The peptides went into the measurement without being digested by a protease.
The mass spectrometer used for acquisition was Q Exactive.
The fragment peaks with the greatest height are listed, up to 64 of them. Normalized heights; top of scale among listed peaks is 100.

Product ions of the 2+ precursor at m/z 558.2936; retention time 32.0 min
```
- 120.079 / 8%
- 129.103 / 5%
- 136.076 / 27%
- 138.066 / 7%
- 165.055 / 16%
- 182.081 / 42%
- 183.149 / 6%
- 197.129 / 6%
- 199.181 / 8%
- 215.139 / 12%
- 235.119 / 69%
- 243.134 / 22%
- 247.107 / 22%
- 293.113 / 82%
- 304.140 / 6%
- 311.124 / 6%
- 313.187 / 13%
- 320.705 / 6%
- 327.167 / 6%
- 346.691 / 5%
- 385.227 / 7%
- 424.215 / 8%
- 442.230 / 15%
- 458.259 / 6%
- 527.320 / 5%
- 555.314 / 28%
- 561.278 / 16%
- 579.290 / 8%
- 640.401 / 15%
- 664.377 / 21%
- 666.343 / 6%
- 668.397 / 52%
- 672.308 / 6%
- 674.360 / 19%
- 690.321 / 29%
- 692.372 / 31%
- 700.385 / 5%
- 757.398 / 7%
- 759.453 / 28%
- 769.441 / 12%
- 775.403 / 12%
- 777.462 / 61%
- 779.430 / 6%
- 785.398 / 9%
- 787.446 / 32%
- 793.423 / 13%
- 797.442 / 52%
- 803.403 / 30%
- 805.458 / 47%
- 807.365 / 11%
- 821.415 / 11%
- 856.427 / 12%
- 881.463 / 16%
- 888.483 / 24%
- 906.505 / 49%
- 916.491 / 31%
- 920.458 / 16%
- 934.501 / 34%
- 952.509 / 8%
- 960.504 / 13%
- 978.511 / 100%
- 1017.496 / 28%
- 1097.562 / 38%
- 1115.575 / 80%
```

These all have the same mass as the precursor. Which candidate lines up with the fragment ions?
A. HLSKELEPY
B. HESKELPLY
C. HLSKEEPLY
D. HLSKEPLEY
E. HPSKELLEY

Choose E, HPSKELLEY. Matches (b and y ions) = 3 for A, 4 for B, 4 for C, 8 for D and 10 for E.

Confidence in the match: 0.99
Annotation: 136.076 imm. Y, 182.081 y1, 215.139 int EL-CO, 235.119 b2, 243.134 int EL, 293.113 y2-H2O, 304.140 b3-H2O, 311.124 y2, 313.187 int PSK, 346.691 b6(2+), 442.230 int PSKE, 458.259 int SKEL, 555.314 int PSKEL, 561.278 b5-H2O, 579.290 b5, 664.377 a6, 668.397 int PSKELL, 674.360 b6-H2O, 692.372 b6, 777.462 a7, 787.446 b7-H2O, 805.458 b7, 881.463 y7, 906.505 a8, 916.491 b8-H2O, 934.501 b8, 960.504 y8-H2O, 978.511 y8, 1115.575 parent